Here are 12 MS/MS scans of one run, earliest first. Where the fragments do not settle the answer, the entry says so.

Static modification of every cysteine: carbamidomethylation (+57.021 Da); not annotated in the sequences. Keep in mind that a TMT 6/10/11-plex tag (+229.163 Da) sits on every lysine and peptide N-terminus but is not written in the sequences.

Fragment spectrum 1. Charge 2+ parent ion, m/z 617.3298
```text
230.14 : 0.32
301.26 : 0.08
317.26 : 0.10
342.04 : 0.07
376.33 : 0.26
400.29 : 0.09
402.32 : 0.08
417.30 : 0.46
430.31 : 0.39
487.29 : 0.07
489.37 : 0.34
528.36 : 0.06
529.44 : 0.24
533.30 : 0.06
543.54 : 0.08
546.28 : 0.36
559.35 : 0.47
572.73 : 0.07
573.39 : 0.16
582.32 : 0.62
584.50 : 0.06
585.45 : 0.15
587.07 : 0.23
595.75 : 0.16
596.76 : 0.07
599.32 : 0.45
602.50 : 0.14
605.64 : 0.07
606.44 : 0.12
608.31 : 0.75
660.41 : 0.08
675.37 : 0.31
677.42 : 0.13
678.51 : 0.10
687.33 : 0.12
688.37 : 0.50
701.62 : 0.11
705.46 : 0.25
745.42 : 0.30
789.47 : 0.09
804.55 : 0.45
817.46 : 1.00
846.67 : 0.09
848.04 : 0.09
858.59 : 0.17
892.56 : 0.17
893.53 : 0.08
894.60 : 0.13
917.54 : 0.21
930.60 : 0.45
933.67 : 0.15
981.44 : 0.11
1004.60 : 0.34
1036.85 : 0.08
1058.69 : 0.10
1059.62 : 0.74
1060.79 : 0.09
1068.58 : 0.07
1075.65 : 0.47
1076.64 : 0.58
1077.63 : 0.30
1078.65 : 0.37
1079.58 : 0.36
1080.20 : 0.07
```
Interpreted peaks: b5 at 817.46, precursor-H2O(2+) at 608.31, b7 at 1059.62, b4 at 688.37, b3 at 559.35, y3 at 417.30, b6 at 930.60, y6 at 804.55, b2 at 430.31, y4 at 546.28, y5 at 675.37, y7 at 917.54, b1 at 317.26, a5 at 789.47, b7 13C at 1060.79, y3-NH3 at 400.29, a2 at 402.32, a4 at 660.41, y4-H2O at 528.36
Proposed peptide: SLEEELER - confident, 98%
Intensity explained: 44%; Cleavages seen: 7 of 7; Protein: Gamma-tubulin complex component 6 (TUBGCP6, Q96RT7); Species: Homo sapiens

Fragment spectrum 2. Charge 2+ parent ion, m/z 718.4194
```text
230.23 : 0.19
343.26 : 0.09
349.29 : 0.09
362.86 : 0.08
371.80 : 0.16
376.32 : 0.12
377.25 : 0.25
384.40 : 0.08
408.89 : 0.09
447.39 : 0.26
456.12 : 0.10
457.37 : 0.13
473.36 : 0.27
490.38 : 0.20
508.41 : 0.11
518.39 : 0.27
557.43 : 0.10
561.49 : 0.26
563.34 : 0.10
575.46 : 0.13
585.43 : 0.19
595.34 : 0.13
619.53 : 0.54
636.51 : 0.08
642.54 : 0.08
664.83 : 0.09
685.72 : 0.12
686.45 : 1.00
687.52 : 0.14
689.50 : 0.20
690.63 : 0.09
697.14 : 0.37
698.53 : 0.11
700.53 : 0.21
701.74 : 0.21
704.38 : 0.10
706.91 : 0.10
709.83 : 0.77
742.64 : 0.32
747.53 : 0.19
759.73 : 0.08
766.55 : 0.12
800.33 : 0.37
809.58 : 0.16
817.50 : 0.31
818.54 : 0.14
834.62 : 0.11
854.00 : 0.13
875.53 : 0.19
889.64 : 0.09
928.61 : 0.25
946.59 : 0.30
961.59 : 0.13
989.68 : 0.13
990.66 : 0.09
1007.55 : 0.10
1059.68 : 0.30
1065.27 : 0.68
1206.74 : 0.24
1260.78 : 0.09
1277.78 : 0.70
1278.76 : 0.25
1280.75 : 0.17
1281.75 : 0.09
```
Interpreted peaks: precursor-H2O(2+) at 709.83, y7 at 1059.68, b6 at 946.59, y2-NH3 at 473.36, y3 at 561.49, b1 at 377.25, b6-H2O at 928.61, y4 at 689.50, y2 at 490.38, b4 at 747.53, b5 at 875.53, y5 at 818.54, y1 at 376.32, y4 13C at 690.63, a1 at 349.29
Proposed peptide: FQLEQANK - likely, 80%

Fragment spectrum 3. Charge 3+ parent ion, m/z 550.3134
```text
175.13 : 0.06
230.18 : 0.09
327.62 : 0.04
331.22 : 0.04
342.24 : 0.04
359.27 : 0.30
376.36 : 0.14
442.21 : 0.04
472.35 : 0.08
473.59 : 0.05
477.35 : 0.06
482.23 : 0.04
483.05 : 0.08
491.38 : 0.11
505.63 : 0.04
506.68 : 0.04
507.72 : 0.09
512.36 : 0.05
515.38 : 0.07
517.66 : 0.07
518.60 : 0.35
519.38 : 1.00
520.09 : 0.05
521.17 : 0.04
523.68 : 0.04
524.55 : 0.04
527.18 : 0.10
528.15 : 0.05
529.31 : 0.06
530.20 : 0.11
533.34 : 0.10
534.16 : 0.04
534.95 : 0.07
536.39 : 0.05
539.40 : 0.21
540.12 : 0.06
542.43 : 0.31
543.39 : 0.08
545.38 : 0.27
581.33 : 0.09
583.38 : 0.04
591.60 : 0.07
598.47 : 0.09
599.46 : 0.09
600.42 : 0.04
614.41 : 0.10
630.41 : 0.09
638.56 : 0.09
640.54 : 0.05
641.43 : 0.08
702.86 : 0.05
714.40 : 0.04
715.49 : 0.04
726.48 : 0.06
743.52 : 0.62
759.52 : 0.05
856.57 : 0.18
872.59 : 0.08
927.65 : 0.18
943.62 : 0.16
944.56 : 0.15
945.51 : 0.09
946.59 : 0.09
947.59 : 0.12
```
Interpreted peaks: none
Proposed peptide: unassigned

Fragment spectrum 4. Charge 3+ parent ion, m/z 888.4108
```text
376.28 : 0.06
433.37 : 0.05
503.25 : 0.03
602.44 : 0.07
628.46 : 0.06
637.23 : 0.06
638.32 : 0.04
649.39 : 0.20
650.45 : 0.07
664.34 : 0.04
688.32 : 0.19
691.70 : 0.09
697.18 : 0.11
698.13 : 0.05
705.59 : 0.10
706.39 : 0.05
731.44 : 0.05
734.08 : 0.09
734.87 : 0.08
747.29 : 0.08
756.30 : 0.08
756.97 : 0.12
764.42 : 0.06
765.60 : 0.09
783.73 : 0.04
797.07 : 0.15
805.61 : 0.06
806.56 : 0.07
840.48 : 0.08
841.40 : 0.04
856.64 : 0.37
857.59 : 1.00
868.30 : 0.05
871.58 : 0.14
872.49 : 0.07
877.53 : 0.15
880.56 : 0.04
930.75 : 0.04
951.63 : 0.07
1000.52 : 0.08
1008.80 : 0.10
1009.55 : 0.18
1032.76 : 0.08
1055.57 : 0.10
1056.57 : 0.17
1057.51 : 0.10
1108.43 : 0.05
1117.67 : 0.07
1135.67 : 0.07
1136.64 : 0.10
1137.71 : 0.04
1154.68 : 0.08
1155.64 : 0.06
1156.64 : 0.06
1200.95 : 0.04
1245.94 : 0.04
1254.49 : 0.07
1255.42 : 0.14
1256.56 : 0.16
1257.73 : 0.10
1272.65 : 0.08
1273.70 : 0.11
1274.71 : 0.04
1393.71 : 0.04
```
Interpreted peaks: none
Proposed peptide: none found

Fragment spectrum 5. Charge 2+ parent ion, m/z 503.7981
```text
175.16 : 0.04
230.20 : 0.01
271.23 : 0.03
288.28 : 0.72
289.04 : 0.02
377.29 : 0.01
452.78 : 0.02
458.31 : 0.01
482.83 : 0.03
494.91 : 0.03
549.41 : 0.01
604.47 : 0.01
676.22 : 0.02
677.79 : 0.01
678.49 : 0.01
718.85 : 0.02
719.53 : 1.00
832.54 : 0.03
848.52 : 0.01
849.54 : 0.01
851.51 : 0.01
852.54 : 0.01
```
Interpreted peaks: b5 at 719.53, y2 at 288.28, y1 at 175.16, precursor-H2O(2+) at 494.91, b6 at 832.54, b4 at 604.47
Proposed peptide: FAGVDIR - likely, 65%

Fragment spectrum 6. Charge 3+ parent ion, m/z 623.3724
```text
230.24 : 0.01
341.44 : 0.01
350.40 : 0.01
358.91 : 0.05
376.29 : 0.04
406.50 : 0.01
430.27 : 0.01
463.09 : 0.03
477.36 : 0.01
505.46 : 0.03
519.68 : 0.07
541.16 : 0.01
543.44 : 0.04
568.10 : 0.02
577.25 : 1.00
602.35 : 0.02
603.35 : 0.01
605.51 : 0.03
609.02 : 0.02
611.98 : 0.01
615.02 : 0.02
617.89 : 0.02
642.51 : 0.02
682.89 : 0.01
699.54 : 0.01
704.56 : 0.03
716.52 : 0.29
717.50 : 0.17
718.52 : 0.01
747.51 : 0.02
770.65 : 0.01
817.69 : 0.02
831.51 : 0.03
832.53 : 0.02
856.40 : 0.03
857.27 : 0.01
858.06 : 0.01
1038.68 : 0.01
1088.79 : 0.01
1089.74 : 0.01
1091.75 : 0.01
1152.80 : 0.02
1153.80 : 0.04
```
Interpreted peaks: b8(2+) at 577.25, y4 at 716.52, y4 13C at 717.50, b7(2+) at 519.68, y4(2+) at 358.91, y1 at 376.29, b6(2+) at 463.09, y2 at 505.46, y5 at 831.51, y3-NH3 at 602.35, b8 at 1152.80, y5 13C at 832.53, y3-NH3 13C at 603.35
Proposed peptide: RPQVTLLDPNEK - probable, 85%
Intensity explained: 78%; Cleavages seen: 5 of 11; Protein: NADH-cytochrome b5 reductase 1 (CYB5R1, Q9UHQ9); Species: Homo sapiens

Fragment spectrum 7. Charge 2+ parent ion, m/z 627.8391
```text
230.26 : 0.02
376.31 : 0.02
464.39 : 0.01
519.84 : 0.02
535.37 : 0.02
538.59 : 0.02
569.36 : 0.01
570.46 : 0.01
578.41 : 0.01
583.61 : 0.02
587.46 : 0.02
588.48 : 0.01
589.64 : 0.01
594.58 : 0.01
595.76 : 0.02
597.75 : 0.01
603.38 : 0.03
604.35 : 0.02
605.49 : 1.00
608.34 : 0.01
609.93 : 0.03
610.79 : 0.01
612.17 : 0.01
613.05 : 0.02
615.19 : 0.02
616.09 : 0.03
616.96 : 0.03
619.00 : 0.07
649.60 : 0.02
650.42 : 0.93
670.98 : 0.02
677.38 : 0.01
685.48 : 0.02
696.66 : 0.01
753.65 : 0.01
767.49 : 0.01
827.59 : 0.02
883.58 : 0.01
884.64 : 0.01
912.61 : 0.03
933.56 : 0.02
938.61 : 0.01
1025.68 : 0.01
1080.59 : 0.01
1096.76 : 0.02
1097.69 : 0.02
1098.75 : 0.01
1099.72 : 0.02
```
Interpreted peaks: y5 at 605.49, b4 at 650.42, precursor-H2O(2+) at 619.00
Proposed peptide: SFADPSVFR - likely, 70%

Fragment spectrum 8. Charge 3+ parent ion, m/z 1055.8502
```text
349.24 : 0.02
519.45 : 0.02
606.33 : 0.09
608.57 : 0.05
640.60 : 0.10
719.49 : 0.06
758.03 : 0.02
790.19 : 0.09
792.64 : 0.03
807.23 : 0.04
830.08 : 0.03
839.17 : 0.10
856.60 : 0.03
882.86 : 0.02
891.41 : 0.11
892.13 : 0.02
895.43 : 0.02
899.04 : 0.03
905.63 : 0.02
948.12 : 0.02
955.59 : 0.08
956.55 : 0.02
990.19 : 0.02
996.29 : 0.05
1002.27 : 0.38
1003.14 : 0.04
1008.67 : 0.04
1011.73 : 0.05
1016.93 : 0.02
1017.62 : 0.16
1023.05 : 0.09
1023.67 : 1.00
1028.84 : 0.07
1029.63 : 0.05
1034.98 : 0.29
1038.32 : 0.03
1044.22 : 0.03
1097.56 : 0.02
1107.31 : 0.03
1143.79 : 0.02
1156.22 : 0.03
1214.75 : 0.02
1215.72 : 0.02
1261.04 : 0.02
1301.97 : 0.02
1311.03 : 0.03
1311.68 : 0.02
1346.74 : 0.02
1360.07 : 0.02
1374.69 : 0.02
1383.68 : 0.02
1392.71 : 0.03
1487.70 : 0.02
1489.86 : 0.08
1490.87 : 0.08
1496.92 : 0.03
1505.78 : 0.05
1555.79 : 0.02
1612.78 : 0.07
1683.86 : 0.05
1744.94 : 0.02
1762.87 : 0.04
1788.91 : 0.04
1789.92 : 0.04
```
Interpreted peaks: none
Proposed peptide: unidentified

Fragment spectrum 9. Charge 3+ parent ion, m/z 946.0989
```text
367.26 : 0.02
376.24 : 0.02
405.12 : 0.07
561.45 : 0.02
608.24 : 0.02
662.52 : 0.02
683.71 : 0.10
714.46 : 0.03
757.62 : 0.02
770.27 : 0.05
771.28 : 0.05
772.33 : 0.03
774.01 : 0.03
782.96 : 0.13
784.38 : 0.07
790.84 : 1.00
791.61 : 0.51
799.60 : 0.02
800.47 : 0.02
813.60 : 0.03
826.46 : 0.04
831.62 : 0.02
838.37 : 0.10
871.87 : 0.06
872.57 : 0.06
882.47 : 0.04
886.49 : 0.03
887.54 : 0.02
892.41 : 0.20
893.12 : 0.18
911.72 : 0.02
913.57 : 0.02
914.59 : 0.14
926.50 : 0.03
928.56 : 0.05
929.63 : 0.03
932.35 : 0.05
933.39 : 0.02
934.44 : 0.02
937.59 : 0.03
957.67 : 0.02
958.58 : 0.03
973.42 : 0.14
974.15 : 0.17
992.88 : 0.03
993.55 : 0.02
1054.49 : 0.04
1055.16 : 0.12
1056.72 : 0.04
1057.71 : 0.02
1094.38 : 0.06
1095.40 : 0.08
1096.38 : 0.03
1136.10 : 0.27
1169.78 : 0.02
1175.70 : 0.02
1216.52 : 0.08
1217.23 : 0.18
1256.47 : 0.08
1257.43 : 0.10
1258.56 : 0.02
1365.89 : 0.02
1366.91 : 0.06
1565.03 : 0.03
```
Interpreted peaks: none
Proposed peptide: not identified

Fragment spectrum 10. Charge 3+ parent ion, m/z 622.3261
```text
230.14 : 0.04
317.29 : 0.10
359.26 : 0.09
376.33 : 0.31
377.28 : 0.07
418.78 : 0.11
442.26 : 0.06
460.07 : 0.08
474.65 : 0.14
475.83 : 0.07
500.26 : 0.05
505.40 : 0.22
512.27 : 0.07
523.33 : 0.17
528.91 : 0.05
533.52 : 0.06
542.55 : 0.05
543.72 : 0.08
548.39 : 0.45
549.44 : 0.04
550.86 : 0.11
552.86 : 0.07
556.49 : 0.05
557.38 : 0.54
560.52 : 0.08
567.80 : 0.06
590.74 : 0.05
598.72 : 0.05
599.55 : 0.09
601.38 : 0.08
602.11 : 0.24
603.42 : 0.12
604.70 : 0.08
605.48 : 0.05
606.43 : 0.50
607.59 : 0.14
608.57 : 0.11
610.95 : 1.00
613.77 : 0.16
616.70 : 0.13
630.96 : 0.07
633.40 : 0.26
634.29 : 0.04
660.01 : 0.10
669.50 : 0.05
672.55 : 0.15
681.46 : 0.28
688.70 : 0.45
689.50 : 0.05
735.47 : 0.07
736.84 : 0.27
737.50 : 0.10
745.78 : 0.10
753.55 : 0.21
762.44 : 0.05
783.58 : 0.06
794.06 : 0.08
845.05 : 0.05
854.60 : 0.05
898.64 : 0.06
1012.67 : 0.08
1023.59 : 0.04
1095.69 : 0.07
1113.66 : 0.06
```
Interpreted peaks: none
Proposed peptide: no peptide assigned

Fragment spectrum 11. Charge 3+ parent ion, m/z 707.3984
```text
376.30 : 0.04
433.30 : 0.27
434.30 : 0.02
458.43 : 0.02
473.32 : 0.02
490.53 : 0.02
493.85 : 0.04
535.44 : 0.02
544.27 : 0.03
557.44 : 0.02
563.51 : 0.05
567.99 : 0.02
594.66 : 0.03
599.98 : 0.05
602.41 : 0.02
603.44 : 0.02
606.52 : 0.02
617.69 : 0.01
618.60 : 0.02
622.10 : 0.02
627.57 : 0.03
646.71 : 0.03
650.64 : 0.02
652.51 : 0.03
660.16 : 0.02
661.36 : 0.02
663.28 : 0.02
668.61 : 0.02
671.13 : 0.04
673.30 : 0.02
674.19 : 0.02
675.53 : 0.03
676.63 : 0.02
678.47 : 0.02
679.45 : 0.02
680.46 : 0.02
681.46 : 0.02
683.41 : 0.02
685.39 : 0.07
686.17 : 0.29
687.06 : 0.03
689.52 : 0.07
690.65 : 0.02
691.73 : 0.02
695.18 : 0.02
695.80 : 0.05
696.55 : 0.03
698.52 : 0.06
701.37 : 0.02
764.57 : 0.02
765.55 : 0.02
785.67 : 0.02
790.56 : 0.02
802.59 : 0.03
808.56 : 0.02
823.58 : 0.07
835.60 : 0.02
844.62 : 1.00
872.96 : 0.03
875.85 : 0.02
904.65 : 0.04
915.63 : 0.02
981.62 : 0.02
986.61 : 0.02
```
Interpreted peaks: none
Proposed peptide: no reliable match

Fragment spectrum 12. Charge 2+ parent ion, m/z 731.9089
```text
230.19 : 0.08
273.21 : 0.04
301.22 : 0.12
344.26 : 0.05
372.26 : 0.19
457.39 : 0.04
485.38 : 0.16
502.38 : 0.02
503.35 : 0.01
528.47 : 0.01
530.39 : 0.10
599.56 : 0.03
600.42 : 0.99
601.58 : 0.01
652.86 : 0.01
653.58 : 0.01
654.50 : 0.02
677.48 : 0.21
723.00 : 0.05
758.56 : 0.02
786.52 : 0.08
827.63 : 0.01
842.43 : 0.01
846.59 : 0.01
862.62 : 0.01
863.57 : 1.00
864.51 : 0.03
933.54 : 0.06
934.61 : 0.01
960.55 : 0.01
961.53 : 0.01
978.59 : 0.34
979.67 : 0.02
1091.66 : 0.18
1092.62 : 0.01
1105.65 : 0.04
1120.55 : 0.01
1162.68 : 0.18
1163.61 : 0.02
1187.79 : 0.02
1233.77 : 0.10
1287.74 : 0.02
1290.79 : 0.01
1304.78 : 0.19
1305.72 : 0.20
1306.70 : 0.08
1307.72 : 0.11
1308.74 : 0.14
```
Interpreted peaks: none
Proposed peptide: not identified

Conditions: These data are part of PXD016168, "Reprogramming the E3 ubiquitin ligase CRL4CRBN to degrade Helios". Species sampled: Homo sapiens. The study develops small-molecule molecular glues that reprogram the CRL4-CRBN E3 ligase to degrade the Treg transcription factor Helios. Global proteomics in Jurkat cells treated with DMSO (triplicate) or 1 µM of compound ALV1 or ALV2 for 4 hours assesses degradation selectivity, with all conditions multiplexed in one TMT 11-plex pool analysed as 24 fractions. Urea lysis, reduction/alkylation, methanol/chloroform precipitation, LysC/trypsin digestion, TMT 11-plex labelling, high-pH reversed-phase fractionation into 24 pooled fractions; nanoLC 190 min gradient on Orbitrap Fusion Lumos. Conditions of this sample: run type: fraction series; strain: Jurkat; material: cells; health: T-cell acute lymphoblastic leukemia cell line; time: 4 hours; tmt channels: vehicle (DMSO) x3, ALV1 1 µM, ALV2 1 µM; fraction: 17. Digestion enzyme: trypsin. Fragment spectra were generated by CID and measured on Orbitrap Fusion Lumos. MS2 resolution: low (0.5 m/z tolerance).